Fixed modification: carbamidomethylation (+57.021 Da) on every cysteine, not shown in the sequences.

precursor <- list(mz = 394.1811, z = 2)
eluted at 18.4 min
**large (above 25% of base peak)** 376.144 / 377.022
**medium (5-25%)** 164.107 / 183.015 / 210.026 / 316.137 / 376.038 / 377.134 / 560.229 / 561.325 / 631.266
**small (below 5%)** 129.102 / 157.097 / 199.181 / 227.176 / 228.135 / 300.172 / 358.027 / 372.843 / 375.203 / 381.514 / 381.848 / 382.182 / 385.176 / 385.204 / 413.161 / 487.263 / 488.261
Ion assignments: y3 +CPH at 413.16, y4 +F at 560.23, y5 +A at 631.27, y5(2+) at 316.14, b2 +GV at 157.10, b3 +A at 228.14, b4 +F at 375.20, a2 at 129.10, prec-H2O(2+) at 385.18
Interpretation: GVAFCPH
Reliability: 85%
Runners-up: none of these (prob. 15%)
Calculated mass: 786.3483 Da
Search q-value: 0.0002
Taxon: Staphylococcus aureus
Precursor neutral mass: 786.348 Da

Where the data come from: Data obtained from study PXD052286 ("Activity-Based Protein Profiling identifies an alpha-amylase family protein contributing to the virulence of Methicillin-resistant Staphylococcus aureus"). The sample was taken from Staphylococcus aureus. Sample conditions: strain: USA300 JE2; material: cells; medium: tryptic soy agar with 100 mM MgCl2; time: 24 h growth; extract: streptavidin enrichment of probe-labelled proteins. Cleaved with trypsin. Recorded with CID fragmentation (instrument: LTQ Orbitrap).